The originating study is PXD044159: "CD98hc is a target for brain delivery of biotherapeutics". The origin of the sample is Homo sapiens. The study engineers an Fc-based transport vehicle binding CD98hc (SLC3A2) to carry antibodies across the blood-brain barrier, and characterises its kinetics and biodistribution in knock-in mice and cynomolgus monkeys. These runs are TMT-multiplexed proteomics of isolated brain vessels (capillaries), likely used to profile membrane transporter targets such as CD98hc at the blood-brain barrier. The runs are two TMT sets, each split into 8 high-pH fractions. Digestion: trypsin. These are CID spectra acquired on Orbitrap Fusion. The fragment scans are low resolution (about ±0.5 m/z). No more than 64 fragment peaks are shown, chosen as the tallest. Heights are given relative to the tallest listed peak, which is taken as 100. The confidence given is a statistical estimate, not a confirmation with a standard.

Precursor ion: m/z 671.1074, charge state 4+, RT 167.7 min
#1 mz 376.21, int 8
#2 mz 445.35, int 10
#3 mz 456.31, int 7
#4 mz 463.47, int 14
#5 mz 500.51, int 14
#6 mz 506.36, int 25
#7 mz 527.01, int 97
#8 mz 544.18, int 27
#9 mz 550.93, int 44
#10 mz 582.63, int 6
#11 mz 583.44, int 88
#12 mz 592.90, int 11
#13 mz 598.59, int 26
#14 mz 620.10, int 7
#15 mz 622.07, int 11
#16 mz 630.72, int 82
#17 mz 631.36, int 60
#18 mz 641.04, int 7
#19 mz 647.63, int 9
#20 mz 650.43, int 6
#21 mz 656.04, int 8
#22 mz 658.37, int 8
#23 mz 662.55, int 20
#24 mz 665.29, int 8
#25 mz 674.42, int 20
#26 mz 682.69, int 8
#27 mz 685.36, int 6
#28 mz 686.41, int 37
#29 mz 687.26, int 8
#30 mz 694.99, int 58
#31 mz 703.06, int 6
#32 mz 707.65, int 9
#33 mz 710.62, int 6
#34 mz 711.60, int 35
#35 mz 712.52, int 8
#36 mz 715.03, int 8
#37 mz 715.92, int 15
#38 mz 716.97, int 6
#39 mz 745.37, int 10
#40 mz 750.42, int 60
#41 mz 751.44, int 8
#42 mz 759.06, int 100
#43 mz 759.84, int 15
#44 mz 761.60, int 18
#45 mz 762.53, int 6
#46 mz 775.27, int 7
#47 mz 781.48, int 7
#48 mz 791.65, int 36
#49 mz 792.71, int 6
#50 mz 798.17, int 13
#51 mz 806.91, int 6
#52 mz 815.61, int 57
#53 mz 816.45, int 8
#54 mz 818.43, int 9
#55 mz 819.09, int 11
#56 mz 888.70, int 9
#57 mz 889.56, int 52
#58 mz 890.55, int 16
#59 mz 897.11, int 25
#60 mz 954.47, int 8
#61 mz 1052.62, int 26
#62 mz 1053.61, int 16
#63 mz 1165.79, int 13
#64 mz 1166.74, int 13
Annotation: y1 = 376.21, y7²⁺ = 550.93, y9²⁺ = 694.99, y10²⁺ = 759.06, y10³⁺ = 506.36, y11²⁺ = 815.61, y11³⁺ = 544.18, y12²⁺ = 897.11, y12³⁺ = 598.59, y13³⁺ = 641.04, b2 = 456.31, b4 = 674.42, b5 = 761.60, b6 = 889.56, b7 = 1052.62, b7²⁺ = 527.01, b8 = 1165.79, b9²⁺ = 647.63, b10²⁺ = 711.60, b11²⁺ = 791.65, b5 iso1 = 762.53, b6 iso1 = 890.55, b7 iso1 = 1053.61
Rank 1: [TMT6plex]-LIAFSQYLQQC[Carbamidomethyl]PFDEHVK[TMT6plex]
Confidence: 0.99
PTMs: a TMT 6/10/11-plex tag on the N-terminus, carbamidomethylation on C11 and a TMT 6/10/11-plex tag on K18; Mass error: -3.1 ppm; Cleavages seen: 10 of 17; Measured neutral mass: 2680.400 Da; Cleavage: one end was not made by the enzyme